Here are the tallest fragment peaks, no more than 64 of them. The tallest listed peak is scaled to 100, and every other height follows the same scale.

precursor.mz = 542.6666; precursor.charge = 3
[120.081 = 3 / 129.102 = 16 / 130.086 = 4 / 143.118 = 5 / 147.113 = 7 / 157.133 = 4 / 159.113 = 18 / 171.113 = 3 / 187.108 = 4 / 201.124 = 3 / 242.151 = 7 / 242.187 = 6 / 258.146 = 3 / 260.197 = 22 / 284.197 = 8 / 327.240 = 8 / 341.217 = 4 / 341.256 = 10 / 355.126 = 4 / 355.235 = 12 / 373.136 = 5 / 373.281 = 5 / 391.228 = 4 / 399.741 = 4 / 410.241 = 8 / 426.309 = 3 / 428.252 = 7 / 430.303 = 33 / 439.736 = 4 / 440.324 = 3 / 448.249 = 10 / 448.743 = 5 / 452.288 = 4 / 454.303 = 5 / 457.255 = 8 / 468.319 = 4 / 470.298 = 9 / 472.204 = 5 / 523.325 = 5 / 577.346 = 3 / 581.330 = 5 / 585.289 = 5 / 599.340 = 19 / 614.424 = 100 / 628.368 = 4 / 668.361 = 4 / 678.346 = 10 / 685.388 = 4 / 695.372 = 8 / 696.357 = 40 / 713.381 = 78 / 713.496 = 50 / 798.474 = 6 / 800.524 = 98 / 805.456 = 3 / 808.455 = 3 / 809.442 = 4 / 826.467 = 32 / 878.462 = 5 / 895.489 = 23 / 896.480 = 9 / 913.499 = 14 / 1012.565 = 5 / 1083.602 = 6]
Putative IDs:
1) KLVEENISVALGILK (0.99)
Modified residues: none; Chemical formula: C74H132N18O22; Monoisotopic mass: 1624.9764 Da; Error: +1.0 ppm; Explained intensity: 88%; Bonds covered: 13 of 14; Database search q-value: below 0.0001; Precursor neutral mass: 1624.978 Da; Stretches of unproven order: K1-L2
Fragment ions: y1 +K (147.113); y2 +L (260.197); y3 +I (373.281); y4 +G (430.303); y6 +AL (614.424); y7 +V (713.496); y8 +S (800.524); b2 +KL (242.187); b3 +V (341.256); b4 +E (470.298); b5 +E (599.340); b6 +N (713.381); b7 +I (826.467); b8 +S (913.499); b8++ (457.255); b9 +V (1012.565); b10 +A (1083.602); y1-H2O (129.102); y1-NH3 (130.086); b4-H2O (452.288); b5-H2O (581.330); b6-H2O (695.372); b6-NH3 (696.357); b7-H2O (808.455); b7-NH3 (809.442); b8-H2O (895.489); b8-NH3 (896.480); b8-H2O++ (448.249); b8-NH3++ (448.743); a6 (685.388); a7 (798.474); int. VA-CO (143.118); int. SV-CO (159.113); int. VA (171.113); int. SV (187.108); int. IS (201.124); int. ALG (242.151); int. SVA (258.146); int. VAL (284.197); int. VALG (341.217); int. EEN-H2O (355.126); int. ALGI (355.235); int. EEN (373.136); int. VEEN (472.204)

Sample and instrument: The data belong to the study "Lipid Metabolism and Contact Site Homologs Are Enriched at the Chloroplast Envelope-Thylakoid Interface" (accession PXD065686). The sample is from Lathyrus oleraceus. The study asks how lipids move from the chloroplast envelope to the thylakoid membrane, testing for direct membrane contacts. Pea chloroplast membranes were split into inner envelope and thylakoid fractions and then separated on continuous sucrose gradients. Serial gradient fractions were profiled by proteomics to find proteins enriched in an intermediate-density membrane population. Digested with trypsin. The data come from Orbitrap Eclipse.